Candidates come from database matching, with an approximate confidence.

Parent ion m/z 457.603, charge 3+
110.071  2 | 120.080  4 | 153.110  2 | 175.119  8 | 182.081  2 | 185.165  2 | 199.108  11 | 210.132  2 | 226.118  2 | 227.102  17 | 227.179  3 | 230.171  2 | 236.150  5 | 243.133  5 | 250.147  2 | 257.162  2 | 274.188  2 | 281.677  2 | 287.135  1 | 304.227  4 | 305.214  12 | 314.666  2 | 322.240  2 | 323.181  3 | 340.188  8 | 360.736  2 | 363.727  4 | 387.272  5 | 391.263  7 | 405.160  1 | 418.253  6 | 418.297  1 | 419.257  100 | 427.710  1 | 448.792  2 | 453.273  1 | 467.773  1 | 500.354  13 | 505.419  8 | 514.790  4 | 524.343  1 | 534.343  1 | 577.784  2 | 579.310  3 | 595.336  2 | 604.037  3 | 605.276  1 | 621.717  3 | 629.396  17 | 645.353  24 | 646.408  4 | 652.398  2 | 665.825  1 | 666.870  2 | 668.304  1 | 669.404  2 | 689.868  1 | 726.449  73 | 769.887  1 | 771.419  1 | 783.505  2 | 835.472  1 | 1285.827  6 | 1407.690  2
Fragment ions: y(1) +R (175.119), y(2) +V (274.188), y(3) +L (387.272), y(4) +L (500.354), y(5) +E (629.396), y(6) +P (726.449), y(6)^2+ (363.727), b(1) +[+304.2071]-N (419.257), b(3) +PE (645.353), y(2)-NH3 (257.162), y(8)-H2O^2+ (467.773), a(1) (391.263), internal PE-CO (199.108), internal PE (227.102), internal EL (243.133), internal PEL (340.188), internal PELL (453.273), tag ion (305.214)
Peptide call: [+304.2071]-NPEPELLVR, probability 99%
Modifications: a TMTpro tag on the N-terminus | Elemental formula: C55[13C]7H104N14[15N]2O18 | Calculated mass: 1369.7890 Da | Share of listed intensity explained: 74% | Bonds covered: 7 of 8 | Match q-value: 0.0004 | Species: Homo sapiens

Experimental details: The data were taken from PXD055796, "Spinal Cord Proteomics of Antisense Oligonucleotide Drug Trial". Source organism: Homo sapiens. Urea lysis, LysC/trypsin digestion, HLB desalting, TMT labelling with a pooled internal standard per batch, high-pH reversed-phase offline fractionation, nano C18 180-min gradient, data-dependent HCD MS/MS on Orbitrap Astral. Protein digestion was performed with trypsin. Spectra from Orbitrap Astral, fragmentation method HCD.